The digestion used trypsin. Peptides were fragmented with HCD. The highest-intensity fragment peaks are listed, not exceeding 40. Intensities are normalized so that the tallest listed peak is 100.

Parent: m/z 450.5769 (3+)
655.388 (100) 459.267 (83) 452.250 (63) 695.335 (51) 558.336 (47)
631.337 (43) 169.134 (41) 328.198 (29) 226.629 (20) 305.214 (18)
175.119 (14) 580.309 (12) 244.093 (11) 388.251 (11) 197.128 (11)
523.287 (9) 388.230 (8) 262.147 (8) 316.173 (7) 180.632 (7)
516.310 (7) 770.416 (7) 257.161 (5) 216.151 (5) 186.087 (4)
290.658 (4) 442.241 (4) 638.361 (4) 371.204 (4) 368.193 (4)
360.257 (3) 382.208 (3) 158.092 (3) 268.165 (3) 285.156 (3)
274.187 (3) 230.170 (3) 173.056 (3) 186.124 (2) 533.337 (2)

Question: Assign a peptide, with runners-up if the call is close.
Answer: [TMTpro]-M[Oxidation]AGDPVANVR [99%]

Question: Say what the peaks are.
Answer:
m/z 175.119: y1
m/z 274.187: y2
m/z 388.230: y3
m/z 459.267: y4
m/z 558.336: y5
m/z 655.388: y6
m/z 328.198: y6++
m/z 770.416: y7
m/z 452.250: b1
m/z 523.287: b2
m/z 580.309: b3
m/z 695.335: b4
m/z 158.092: y1-NH3
m/z 257.161: y2-NH3
m/z 371.204: y3-NH3
m/z 442.241: y4-NH3
m/z 638.361: y6-NH3
m/z 516.310: b3-CH4SO
m/z 631.337: b4-CH4SO
m/z 169.134: int PV-CO
m/z 173.056: int GD
m/z 186.087: int AN
m/z 197.128: int PV
m/z 244.093: int AGD
m/z 268.165: int PVA
m/z 285.156: int VAN
m/z 382.208: int PVAN
m/z 305.214: intact tag

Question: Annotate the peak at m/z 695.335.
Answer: It is b4 at m/z 695.335: the first 4 residues (MAGD), charge 1+.

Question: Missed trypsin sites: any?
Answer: No.

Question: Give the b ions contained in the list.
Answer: b1, b2, b3 and b4.

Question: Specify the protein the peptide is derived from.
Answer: Serine/threonine-protein phosphatase 2A 65 kDa regulatory subunit A alpha isoform (Ppp2r1a, Q76MZ3), residues 528 to 537.